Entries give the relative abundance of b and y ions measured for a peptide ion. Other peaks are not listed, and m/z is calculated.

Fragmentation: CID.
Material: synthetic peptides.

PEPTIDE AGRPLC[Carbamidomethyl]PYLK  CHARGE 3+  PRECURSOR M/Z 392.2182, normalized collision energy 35
[
- 328.171 = 100 <b6++>
- 520.313 = 60 <y4+>
- 552.305 = 16 <y9++>
- 260.660 = 11 <y4++>
- 514.771 = 9 <b9++>
- 495.304 = 8 <b5+>
- 523.794 = 4 <y8++>
- 655.334 = 4 <b6+>
- 340.675 = 4 <y5++>
- 248.156 = 3 <b5++>
- 129.066 = 2 <b2+>
- 382.220 = 2 <b4+>
- 423.260 = 1 <y3+>
- 458.229 = 1 <b8++>
- 147.113 = 1 <y1+>
- 260.197 = 1 <y2+>
- 680.344 = 1 <y5+>
- 285.167 = 1 <b3+>
- 143.087 = 1 <b3++>
- 212.134 = 1 <y3++>
- 915.451 = 1 <b8+>
- 397.217 = 1 <y6++>
- 793.428 = 1 <y6+>
- 890.480 = 1 <y7+>
]

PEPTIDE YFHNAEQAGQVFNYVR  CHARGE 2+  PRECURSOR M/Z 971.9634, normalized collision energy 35
[
- 816.898 = 100 <y14++>
- 982.510 = 44 <y8+>
- 1181.606 = 38 <y10+>
- 1310.649 = 36 <y11+>
- 1495.729 = 35 <y13+>
- 1053.548 = 34 <y9+>
- 1381.686 = 29 <y12+>
- 698.362 = 28 <y5+>
- 1245.565 = 23 <b11+>
- 797.430 = 21 <y6+>
- 890.379 = 21 <b7+>
- 890.432 = 21 <y15++>
- 961.416 = 21 <b8+>
- 762.321 = 19 <b6+>
- 1768.808 = 15 <b15+>
- 633.278 = 15 <b5+>
- 1146.496 = 14 <b10+>
- 551.294 = 13 <y4+>
- 1392.633 = 13 <b12+>
- 925.489 = 11 <y7+>
- 448.198 = 9 <b3+>
- 1506.676 = 9 <b13+>
- 562.241 = 8 <b4+>
- 437.251 = 7 <y3+>
- 1018.438 = 6 <b9+>
- 1669.739 = 5 <b14+>
- 1632.788 = 2 <y14+>
- 748.368 = 2 <y13++>
- 527.277 = 1 <y9++>
- 884.908 = 1 <b15++>
- 591.307 = 1 <y10++>
- 623.286 = 1 <b11++>
- 691.347 = 1 <y12++>
- 274.187 = 1 <y2+>
- 835.373 = 1 <b14++>
- 1779.856 = 1 <y15+>
- 481.212 = 1 <b8++>
]

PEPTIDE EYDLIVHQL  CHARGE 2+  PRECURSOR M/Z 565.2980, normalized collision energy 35
[
- 496.288 = 100 <y4+>
- 609.372 = 99 <y5+>
- 397.219 = 53 <y3+>
- 634.308 = 16 <b5+>
- 837.483 = 13 <y7+>
- 733.377 = 13 <b6+>
- 521.224 = 8 <b4+>
- 722.456 = 8 <y6+>
- 499.751 = 7 <b8++>
- 408.140 = 4 <b3+>
- 260.160 = 4 <y2+>
- 870.436 = 4 <b7+>
- 293.113 = 3 <b2+>
- 419.245 = 1 <y7++>
- 998.494 = 1 <b8+>
- 500.777 = 1 <y8++>
- 1000.546 = 1 <y8+>
- 361.732 = 1 <y6++>
- 435.721 = 1 <b7++>
]

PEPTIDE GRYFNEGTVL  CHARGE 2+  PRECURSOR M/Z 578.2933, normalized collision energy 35
[
- 512.746 = 100 <b9++>
- 925.416 = 29 <b8+>
- 231.170 = 11 <y2+>
- 1024.485 = 10 <b9+>
- 767.347 = 7 <b6+>
- 638.305 = 7 <b5+>
- 463.212 = 6 <b8++>
- 524.262 = 4 <b4+>
- 518.282 = 3 <y5+>
- 549.783 = 3 <y9++>
- 632.325 = 3 <y6+>
- 824.369 = 3 <b7+>
- 942.457 = 2 <y8+>
- 389.239 = 2 <y4+>
- 214.130 = 1 <b2+>
- 332.218 = 1 <y3+>
- 377.193 = 1 <b3+>
- 779.393 = 1 <y7+>
- 384.177 = 1 <b6++>
]

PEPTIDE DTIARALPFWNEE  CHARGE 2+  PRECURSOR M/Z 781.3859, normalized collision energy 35
[
- 741.425 = 100 <b7+>
- 821.346 = 84 <y6+>
- 1171.626 = 13 <b10+>
- 707.859 = 9 <b12++>
- 985.547 = 8 <b9+>
- 577.225 = 4 <y4+>
- 628.341 = 4 <b6+>
- 391.146 = 4 <y3+>
- 934.430 = 4 <y7+>
- 1285.669 = 3 <b11+>
- 557.304 = 2 <b5+>
- 1005.468 = 2 <y8+>
- 724.294 = 2 <y5+>
- 838.478 = 2 <b8+>
- 1232.606 = 1 <y10+>
- 1161.569 = 1 <y9+>
- 643.338 = 1 <b11++>
- 723.872 = 1 <y12++>
- 673.349 = 1 <y11++>
- 277.103 = 1 <y2+>
- 586.317 = 1 <b10++>
- 1414.711 = 1 <b12+>
- 401.203 = 1 <b4+>
- 330.166 = 1 <b3+>
- 581.288 = 1 <y9++>
- 1345.690 = 1 <y11+>
- 493.277 = 1 <b9++>
- 419.743 = 1 <b8++>
- 371.216 = 1 <b7++>
]